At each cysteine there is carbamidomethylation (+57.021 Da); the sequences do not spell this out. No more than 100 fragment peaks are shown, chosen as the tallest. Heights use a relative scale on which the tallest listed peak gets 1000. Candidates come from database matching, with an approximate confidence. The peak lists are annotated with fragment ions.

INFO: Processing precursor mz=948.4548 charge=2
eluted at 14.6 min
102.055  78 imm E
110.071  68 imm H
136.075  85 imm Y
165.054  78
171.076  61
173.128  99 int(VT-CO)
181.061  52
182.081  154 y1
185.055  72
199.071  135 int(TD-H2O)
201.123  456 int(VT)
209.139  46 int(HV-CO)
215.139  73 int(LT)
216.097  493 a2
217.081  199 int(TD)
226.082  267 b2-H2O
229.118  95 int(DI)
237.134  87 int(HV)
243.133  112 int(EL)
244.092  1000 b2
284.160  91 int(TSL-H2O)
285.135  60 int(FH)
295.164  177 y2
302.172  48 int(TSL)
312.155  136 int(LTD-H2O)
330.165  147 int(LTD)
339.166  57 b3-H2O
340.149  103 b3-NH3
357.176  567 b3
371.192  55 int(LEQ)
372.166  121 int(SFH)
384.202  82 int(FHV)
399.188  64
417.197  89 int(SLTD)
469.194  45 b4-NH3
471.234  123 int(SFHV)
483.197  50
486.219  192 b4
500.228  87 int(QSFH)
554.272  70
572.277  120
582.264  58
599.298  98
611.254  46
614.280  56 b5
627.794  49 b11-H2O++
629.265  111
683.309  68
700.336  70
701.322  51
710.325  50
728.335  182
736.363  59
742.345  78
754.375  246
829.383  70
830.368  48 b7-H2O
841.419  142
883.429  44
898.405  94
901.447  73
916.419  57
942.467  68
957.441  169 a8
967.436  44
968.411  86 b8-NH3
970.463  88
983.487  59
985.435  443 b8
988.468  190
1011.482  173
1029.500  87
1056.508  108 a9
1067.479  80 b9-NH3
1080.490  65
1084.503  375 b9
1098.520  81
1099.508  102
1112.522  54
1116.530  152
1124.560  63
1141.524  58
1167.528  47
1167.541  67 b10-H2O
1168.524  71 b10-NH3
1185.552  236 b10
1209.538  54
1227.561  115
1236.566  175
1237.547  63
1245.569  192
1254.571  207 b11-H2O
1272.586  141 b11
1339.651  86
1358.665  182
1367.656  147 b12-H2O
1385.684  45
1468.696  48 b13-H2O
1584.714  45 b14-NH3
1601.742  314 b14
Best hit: NELEQSFHVTSLTDIY
Probability correct: 0.99
Calculated mass: 1894.8949 Da | Precursor error: +0.1 ppm | Matched intensity: 65% | Bonds covered: 10 of 15 | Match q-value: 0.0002 | Precursor neutral mass: 1894.895 Da | Order not shown by the fragments: N1-E2, S6-H8, L12-D14

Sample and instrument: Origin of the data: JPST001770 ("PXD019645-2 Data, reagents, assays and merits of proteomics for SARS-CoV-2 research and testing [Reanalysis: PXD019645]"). Protein digestion was performed with trypsin. Run on Orbitrap Fusion Lumos.